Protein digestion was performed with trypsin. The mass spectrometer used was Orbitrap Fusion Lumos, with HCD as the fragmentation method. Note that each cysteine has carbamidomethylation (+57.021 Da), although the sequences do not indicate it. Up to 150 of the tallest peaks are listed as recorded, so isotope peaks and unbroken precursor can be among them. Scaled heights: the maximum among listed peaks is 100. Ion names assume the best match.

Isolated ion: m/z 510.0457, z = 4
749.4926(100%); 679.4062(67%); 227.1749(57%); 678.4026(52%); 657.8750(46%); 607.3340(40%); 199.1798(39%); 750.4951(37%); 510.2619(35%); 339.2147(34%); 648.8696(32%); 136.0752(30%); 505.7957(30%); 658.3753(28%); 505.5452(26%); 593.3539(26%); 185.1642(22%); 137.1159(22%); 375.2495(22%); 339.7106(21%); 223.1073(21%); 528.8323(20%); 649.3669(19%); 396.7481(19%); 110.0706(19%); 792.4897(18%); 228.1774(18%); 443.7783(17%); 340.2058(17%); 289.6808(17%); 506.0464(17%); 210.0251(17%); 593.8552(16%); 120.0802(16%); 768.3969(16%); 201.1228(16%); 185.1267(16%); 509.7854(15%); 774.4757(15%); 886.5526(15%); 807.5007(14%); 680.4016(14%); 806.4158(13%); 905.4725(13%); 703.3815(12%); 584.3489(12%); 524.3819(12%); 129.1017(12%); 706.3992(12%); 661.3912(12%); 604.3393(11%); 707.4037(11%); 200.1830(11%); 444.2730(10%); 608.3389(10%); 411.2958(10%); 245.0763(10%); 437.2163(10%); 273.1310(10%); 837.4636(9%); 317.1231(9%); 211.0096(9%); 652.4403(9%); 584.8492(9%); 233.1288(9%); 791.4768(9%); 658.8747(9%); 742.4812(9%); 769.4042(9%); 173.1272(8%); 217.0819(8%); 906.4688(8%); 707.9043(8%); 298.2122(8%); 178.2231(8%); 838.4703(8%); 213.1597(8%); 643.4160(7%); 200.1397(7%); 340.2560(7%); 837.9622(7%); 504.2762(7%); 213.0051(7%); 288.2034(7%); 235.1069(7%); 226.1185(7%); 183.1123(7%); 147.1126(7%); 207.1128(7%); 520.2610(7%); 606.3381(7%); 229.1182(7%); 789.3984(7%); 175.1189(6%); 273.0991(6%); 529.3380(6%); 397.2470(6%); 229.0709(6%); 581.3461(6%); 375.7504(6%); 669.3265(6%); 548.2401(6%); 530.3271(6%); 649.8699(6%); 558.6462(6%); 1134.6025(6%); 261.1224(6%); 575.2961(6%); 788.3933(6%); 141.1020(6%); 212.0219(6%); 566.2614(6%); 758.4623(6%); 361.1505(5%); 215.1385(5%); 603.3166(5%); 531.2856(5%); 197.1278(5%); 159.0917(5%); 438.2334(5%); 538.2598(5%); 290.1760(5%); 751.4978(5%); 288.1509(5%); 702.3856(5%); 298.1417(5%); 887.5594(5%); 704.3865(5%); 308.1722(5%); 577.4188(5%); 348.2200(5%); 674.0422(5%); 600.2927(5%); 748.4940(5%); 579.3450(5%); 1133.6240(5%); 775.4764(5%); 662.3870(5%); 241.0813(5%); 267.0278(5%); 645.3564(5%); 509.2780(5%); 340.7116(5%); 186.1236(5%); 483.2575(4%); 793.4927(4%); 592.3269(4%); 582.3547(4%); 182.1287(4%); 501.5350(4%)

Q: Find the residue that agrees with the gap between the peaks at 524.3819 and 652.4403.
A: The separation is 128.0584, consistent with glutamine (Q) at residue mass 128.0586.

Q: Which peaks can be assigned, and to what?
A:
185.1267 y1 +R(+10.01)
298.2122 y2 +I
411.2958 y3 +I
524.3819 y4 +I
652.4403 y5 +Q
749.4926 y6 +P
375.2495 y6++
886.5526 y7 +H
443.7783 y7++
528.8323 y9++ +GL
593.3539 y10++ +E
657.8750 y11++ +E
837.4636 y14++ +PYV
558.6462 y14+++
584.3489 y10-H2O++
648.8696 y11-H2O++
444.2730 b4-NH3
607.3340 b5-NH3
706.3992 b6-NH3
1134.6025 b10-NH3
200.1397 a2
505.5452 precursor-H2O++++
308.1722 int. GLH
437.2163 int. EGLH
110.0706 immonium H
136.0752 immonium Y
375.7504 y6++ isotope
505.7957 precursor-H2O++++ isotope
506.0464 precursor-H2O++++ 2nd isotope
529.3380 y9++ isotope
584.8492 y10-H2O++ isotope
593.8552 y10++ isotope
608.3389 b5-NH3 isotope
649.3669 y11-H2O++ isotope
649.8699 y11-H2O++ 2nd isotope
658.3753 y11++ isotope
658.8747 y11++ 2nd isotope
707.4037 b6-NH3 isotope
750.4951 y6 isotope
751.4978 y6 2nd isotope
837.9622 y14++ isotope
838.4703 y14++ 2nd isotope
887.5594 y7 isotope

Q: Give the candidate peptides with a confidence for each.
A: QVK(+8.01)PYVEEGLHPQIIIR(+10.01) - 99%

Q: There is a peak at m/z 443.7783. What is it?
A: The peak at m/z 443.7783 is assigned to y7++, which represents the last 7 residues (HPQIIIR), charge 2+.

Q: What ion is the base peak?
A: The peak at m/z 749.4926 is the ion y6, which here means the last 6 residues (PQIIIR), charge 1+.

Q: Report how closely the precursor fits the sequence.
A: Theoretical m/z = 510.0457, thus error = 0.0 ppm.

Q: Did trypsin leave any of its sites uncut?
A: None were missed.